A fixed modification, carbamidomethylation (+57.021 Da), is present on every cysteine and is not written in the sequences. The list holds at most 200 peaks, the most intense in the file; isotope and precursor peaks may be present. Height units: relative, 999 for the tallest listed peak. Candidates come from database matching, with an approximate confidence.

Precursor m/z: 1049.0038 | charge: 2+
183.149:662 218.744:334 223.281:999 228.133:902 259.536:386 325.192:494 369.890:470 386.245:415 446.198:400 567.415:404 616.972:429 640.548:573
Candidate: LNPIADWTSEM[+15.9949]VWDYIK [possible, 60%]
Measured neutral mass: 2095.993 Da
Assignments: b2 = 228.133; b3 = 325.192

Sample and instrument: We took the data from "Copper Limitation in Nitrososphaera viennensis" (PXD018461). This sample is of Nitrososphaera viennensis EN76 origin. Sample conditions: strain: EN76; material: cells; treatment: copper limitation (TETA chelator); time: 13 days; extract: TRIzol protein extract. The protein sample was treated with trypsin for digestion. Note that the instrument was Q Exactive Plus. Peaks come from MaxQuant's processed lists, in which most multiply charged fragments are given as 1+.